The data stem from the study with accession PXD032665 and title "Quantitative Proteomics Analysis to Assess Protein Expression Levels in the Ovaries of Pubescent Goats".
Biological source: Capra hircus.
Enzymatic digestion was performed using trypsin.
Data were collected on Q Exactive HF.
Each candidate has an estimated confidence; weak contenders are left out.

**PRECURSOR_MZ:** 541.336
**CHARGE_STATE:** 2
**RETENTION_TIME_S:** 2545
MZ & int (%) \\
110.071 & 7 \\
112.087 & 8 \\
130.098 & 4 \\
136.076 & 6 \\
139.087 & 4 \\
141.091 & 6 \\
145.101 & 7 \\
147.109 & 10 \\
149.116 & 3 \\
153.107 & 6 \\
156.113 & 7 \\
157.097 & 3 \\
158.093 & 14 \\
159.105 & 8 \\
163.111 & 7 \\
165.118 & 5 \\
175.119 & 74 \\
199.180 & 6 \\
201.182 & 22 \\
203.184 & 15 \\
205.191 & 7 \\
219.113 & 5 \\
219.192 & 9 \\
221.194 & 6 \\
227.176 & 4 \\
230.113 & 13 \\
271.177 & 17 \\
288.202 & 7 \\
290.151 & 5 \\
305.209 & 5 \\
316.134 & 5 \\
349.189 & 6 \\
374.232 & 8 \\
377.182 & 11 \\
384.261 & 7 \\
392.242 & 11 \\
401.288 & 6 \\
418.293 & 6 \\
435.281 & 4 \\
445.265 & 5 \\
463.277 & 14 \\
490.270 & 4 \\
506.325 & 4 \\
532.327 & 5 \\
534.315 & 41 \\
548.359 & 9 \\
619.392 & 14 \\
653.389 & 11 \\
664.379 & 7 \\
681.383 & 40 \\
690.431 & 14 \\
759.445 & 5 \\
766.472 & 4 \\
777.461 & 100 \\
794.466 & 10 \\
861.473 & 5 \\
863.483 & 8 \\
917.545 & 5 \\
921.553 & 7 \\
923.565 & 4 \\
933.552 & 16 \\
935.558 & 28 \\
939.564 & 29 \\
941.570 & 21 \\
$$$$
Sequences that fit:
1. (+304.21)-SAAFLLR: 50%
2. (+304.21)-SAAFLIR: 50%
The I/L forms fit the peaks equally well.
Measured neutral mass: 1080.657 Da
What each peak is for the first candidate:
y1: 175.119
y2: 288.202
y3: 401.288
y4: 548.359
y5: 619.392
y6: 690.431
b1: 392.242
b2: 463.277
b3: 534.315
b4: 681.383
b5: 794.466
y1-NH3: 158.093
y2-NH3: 271.177
y3-NH3: 384.261
b2-H2O: 445.265
a2: 435.281
a3: 506.325
a4: 653.389
a5: 766.472
precursor-H2O²⁺: 532.327
internal AAF: 290.151
imm(R-NH3): 112.087